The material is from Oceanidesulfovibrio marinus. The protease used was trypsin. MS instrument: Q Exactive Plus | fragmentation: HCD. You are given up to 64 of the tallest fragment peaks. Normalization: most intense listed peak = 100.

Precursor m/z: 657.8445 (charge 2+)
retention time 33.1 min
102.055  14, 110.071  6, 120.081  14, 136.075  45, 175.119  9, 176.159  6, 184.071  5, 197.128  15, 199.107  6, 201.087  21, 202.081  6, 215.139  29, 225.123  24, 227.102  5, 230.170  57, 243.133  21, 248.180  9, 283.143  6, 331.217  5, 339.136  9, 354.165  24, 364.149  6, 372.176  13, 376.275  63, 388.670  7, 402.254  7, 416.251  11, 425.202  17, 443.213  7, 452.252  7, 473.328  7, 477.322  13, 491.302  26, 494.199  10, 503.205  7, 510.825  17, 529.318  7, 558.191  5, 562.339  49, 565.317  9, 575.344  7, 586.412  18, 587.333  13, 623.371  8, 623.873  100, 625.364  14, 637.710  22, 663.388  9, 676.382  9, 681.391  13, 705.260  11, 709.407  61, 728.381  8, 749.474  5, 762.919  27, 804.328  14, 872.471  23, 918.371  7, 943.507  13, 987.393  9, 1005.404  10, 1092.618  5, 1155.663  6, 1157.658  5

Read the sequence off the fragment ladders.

In neutral form, the 2+ precursor at m/z 657.8445 has a mass of 1313.674 Da.

y series, C-terminal residue first, counted from water plus a proton (19.018):
y1 376.275: +357.257 = K(+229.16)
y2 491.302: +115.027 = D
y3 562.339: +71.037 = A
y4 709.407: +147.068 = F
y5 872.471: +163.064 = Y
y6 943.507: +71.036 = A
Step from the final y ion to the whole peptide (MH+): 371.17 = a gap of unknown composition

b series read N-terminus first; origin at a proton (1.007):
b2 243.133: +242.126 = a mass that would fit E + L/I
b3 372.176: +129.043 = E
b4 443.213: +71.037 = A

Sequence with mass gaps: (242.126 Da)EAYFADK(+229.16).

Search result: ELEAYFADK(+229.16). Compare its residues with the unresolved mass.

242.126 = EL (calculated 242.127)
Its calculated mass is 1313.671 Da, and the precursor gives 1313.674.

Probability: 0.99
Interpreted peaks:
mz,ion
102.055,a1
120.081,imm F
136.075,imm Y
201.087,internal EA
215.139,a2
225.123,b2-18
230.170,whole tag
243.133,b2
354.165,b3-18
364.149,internal EAY
372.176,b3
376.275,y1
425.202,b4-18
443.213,b4
491.302,y2
562.339,y3
709.407,y4
872.471,y5
943.507,y6